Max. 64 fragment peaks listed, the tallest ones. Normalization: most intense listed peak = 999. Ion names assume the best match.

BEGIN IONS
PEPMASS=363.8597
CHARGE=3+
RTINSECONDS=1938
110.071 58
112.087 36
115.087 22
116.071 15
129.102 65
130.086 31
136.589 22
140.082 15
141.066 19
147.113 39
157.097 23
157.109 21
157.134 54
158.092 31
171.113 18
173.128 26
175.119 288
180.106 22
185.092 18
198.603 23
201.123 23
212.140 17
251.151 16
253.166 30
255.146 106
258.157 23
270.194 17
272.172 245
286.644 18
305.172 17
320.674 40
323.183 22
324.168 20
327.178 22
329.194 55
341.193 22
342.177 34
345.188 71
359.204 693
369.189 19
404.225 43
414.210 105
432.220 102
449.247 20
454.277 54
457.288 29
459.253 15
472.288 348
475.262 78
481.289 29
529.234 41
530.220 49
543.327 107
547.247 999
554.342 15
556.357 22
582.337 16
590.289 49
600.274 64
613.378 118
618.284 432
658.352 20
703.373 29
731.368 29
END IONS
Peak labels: {"175.119": "y1", "272.172": "y2", "136.589": "y2++", "359.204": "y3", "180.106": "y3++", "472.288": "y4", "543.327": "y5", "658.352": "y6", "258.157": "b2", "345.188": "b3", "432.220": "b4", "547.247": "b5", "618.284": "b6", "731.368": "b7", "157.109": "y1-H2O", "158.092": "y1-NH3", "255.146": "y2-NH3", "341.193": "y3-H2O", "342.177": "y3-NH3", "454.277": "y4-H2O", "320.674": "y6-H2O++", "327.178": "b3-H2O", "414.210": "b4-H2O", "529.234": "b5-H2O", "530.220": "b5-NH3", "600.274": "b6-H2O", "404.225": "a4", "590.289": "a6", "703.373": "a7", "157.097": "SP-CO internal", "173.128": "LS-CO internal", "185.092": "SP internal", "201.123": "LS internal", "112.087": "imm R-NH3"}
Best match: RTSSDALSPR (prob. 99%)
Error: -0.2 ppm | Intensity explained: 82% | Bond coverage: 8 of 9 | From protein: Branched-chain-amino-acid aminotransferase (ilvE, A0A857DHK8) | Taxon: Dehalobacter restrictus | Observed mass: 1088.557 Da | Stretches of unproven order: R1-T2

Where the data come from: Taxonomy: Dehalobacter restrictus. Cell-free extracts and soluble and membrane fractions from cultures grown on H2 with tetrachloroethene were analysed by discovery shotgun proteomics. These runs guided peptide selection for a targeted, heavy-peptide quantification. The sample was digested using trypsin. Setup: Orbitrap Exploris 480, HCD.